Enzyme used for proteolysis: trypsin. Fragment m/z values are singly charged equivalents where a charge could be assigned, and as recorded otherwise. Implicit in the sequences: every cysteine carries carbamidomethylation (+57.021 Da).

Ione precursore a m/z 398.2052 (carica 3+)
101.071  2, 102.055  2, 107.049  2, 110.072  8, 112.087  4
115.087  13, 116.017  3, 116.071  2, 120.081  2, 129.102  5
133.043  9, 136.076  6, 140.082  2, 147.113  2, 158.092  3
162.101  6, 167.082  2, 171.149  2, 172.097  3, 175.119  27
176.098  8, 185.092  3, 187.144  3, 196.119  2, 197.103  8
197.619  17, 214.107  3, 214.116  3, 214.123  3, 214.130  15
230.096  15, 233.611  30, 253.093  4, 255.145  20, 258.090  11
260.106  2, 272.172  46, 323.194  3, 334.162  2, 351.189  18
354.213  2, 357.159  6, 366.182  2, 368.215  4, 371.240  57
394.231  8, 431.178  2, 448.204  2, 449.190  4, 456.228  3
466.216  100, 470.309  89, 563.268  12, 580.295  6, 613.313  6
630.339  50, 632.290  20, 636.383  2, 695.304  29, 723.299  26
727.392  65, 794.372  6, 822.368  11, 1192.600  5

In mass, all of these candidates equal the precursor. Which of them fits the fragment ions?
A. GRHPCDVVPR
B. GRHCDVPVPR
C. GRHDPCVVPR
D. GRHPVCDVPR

Final answer: C, GRHDPCVVPR.

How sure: 99%
Peak annotations: 175.119 y1; 272.172 y2; 371.240 y3; 470.309 y4; 630.339 y5; 727.392 y6; 214.130 b2; 351.189 b3; 176.098 b3++; 466.216 b4; 233.611 b4++; 563.268 b5; 723.299 b6; 822.368 b7; 158.092 y1-NH3; 255.145 y2-NH3; 354.213 y3-NH3; 613.313 y5-NH3; 196.119 b2-H2O; 197.103 b2-NH3; 334.162 b3-NH3; 448.204 b4-H2O; 449.190 b4-NH3; 323.194 a3; 695.304 a6; 794.372 a7; 1192.600 prec; 230.096 int(PC-CO); 253.093 int(HD); 258.090 int(PC); 260.106 int(CV); 357.159 int(PCV); 456.228 int(PCVV); 110.072 immonium H; 112.087 immonium R-NH3; 133.043 immonium C(cam)